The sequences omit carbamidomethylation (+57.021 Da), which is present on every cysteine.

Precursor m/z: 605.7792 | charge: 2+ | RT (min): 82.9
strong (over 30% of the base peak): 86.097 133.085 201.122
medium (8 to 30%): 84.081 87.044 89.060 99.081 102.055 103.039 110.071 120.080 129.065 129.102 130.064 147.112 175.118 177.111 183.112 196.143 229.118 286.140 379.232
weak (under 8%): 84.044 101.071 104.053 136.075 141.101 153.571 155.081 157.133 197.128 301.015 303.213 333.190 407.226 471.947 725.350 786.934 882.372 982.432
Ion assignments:
- imm E-H2O, 84.044
- imm K-NH3, 84.081
- imm L/I, 86.097
- internal-GA-CO, 101.071
- imm E, 102.055
- imm M, 104.053
- imm F, 120.080
- internal-GA, 129.065
- y1-H2O, 129.102
- y1, 147.112
- a2, 201.122
- b2, 229.118
- b3, 286.140
- y2, 333.190
- y5, 725.350
- y8, 982.432
ID: DLGAEMNFWK 0.99
Chemical formula: C55H79N13O16S
Monoisotopic mass: 1209.5488 Da
Explained intensity: 52%
Cleavages seen: 5 of 9
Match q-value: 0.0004
Organism: Nitrospira moscoviensis
Neutral mass: 1209.544 Da

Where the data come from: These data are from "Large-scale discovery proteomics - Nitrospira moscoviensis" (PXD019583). Organism(s): Nitrospira moscoviensis. Conditions of this sample: run type: fraction series; strain: M-1; genome: NZ_CP011801.1; material: cells; medium: NOB mineral salts medium with nitrite; setting: membrane bioreactor, steady state; extract: soluble protein fraction, high pH reversed-phase fractionated; fraction: high pH fraction 8. Proteolysis: trypsin. MS instrument: Q Exactive.